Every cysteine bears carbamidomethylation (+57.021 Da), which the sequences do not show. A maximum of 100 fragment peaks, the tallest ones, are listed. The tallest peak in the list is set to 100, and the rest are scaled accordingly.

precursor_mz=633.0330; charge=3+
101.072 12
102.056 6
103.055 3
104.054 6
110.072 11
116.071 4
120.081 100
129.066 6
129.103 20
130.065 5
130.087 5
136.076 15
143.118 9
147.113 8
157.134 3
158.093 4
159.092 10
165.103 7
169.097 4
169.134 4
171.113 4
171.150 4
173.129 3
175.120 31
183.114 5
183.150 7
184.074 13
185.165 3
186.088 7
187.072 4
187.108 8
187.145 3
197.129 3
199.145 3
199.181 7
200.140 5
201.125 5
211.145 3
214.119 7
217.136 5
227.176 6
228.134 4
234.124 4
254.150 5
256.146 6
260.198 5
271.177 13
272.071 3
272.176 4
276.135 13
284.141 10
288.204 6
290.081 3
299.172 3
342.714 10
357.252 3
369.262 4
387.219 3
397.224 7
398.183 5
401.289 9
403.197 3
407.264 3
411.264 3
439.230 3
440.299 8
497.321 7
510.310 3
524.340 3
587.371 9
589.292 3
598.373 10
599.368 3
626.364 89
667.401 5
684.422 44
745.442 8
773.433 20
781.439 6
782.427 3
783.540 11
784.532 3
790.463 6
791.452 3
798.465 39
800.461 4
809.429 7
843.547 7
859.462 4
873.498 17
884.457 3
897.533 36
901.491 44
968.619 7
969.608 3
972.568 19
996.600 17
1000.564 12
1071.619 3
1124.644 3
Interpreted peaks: 175.120 = y1+ +R, 288.204 = y2+ +L, 401.289 = y3+ +L, 587.371 = y4+ +W, 684.422 = y5+ +P, 342.714 = y5++, 798.465 = y6+ +N, 897.533 = y7+ +V, 996.600 = y8+ +V, 369.262 = b3+ +RVL, 440.299 = b4+ +A, 497.321 = b5+ +G, 626.364 = b6+ +E, 773.433 = b7+ +F, 387.219 = b7++, 901.491 = b8+ +Q, 1000.564 = b9+ +V, 158.093 = y1-NH3+, 271.177 = y2-NH3+, 667.401 = y5-NH3+, 781.439 = y6-NH3+, 120.081 = b2-NH3++, 884.457 = b8-NH3+, 598.373 = a6+, 745.442 = a7+, 873.498 = a8+, 972.568 = a9+, 129.066 = int(AG), 171.150 = int(VV-CO), 187.072 = int(GE), 199.145 = int(VV), 199.181 = int(LL-CO), 200.140 = int(QV-CO), 214.119 = int(VN), 227.176 = int(LL), 228.134 = int(QV), 256.146 = int(PW-CO), 276.135 = int(FQ), 284.141 = int(PW), 397.224 = int(PWL), 398.183 = int(NPW), 510.310 = int(PWLL), 101.072 = Q immonium, 102.056 = E immonium, 159.092 = W immonium
Interpretation: RVLAGEFQVVNPWLLR
Confidence: 0.99
PTMs: none
Matched intensity: 70%
Backbone bonds with an ion: 13 of 15
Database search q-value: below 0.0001
Source protein: Ribonucleoside-diphosphate reductase large chain (rnr-1, Q9UW15)
Residues: 629-644
Species: Neurospora crassa
Neutral mass: 1896.077 Da

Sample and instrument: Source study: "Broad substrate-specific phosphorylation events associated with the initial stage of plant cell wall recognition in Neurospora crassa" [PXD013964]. This one is from Neurospora crassa. The sample: strain: FGSC 2489; genotype: wild type; medium: Vogel's salts, pre-grown on 2% sucrose; treatment: cellobiose; dose: 0.5%; time: 2 minute. The protease here was trypsin. MS/MS acquired on Q Exactive.